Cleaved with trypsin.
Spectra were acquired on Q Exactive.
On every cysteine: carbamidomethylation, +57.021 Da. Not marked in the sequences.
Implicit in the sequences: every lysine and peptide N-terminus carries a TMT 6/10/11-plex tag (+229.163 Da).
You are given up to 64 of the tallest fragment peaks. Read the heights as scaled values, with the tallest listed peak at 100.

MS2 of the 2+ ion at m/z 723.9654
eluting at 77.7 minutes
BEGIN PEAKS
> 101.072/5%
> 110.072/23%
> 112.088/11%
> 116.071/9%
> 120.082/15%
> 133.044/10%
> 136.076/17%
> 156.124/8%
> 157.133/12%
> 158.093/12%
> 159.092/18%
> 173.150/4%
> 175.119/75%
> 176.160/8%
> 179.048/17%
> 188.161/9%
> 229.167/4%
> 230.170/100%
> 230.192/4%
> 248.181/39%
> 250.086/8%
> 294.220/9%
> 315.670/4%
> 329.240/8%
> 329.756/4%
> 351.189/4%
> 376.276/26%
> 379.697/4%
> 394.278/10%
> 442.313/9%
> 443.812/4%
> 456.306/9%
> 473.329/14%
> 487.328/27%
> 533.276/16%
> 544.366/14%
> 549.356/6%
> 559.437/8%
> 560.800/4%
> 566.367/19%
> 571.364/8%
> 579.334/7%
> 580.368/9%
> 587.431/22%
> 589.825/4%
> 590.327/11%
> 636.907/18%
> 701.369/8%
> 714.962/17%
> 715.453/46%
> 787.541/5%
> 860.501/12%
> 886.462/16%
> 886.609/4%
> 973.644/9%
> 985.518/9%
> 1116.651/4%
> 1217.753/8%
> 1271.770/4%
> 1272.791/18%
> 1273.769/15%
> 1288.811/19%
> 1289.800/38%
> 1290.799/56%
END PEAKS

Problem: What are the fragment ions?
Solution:
imm(R-NH3) 112.088
y1-NH3 158.093
imm(W) 159.092
y1 175.119
cleaved tag 230.170
b4^2 443.812
b5^2 487.328
a1 559.437
b6-H2O^2 571.364
b6^2 580.368
b1 587.431
b7^2 636.907
precursor-H2O^2 714.962
precursor-NH3^2 715.453
b3 787.541
y7 860.501
b4 886.609
b5 973.644
b7 1272.791

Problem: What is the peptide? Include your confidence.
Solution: KISVSWLR
Posterior probability: 0.95

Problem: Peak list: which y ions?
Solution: y1 and y7.